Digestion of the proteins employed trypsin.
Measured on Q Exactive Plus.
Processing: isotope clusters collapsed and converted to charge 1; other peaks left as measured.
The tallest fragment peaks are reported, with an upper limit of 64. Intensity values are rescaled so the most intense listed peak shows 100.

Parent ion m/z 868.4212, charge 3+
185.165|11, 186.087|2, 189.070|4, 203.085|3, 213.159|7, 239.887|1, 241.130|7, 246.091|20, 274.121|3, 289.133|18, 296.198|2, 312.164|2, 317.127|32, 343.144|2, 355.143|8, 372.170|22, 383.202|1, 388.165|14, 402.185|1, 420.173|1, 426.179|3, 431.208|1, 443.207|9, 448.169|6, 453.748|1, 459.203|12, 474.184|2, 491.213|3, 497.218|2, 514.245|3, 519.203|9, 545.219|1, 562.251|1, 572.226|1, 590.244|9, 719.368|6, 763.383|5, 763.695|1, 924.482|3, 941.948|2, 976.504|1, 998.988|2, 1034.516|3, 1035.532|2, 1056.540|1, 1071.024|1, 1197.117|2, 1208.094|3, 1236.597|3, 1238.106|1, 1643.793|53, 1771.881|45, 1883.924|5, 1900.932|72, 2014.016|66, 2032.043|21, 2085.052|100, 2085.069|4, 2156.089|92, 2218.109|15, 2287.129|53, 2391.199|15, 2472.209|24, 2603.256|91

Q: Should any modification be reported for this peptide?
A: None.

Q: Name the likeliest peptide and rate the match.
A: MGGAMAAIEKGFFQEEIRNNAYR (confidence 99%)

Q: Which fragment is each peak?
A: 453.75 y_7++ | 1035.53 y_8 | 1643.79 y_13 | 1771.88 y_14 | 1900.93 y_15 | 2014.02 y_16 | 2085.05 y_17 | 2156.09 y_18 | 2287.13 y_19 | 1208.09 y_21++ | 2472.21 y_22 | 189.07 b_2 | 246.09 b_3 | 317.13 b_4 | 448.17 b_5 | 519.20 b_6 | 590.24 b_7 | 1034.52 y_17-NH3++ | 289.13 a_4 | 420.17 a_5 | 491.21 a_6 | 562.25 a_7 | 2603.26 precursor | 186.09 int NA | 203.09 int AM | 274.12 int AMA

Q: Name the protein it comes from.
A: Methylmalonyl-CoA mutase, large subunit (mut, A0A060HUM7), residues 407 to 429.

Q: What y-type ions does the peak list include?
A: y7, y8, y13, y14, y15, y16, y17, y18, y19, y21 and y22.

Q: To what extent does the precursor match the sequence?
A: The error is -0.1 ppm, given a calculated m/z of 868.4213.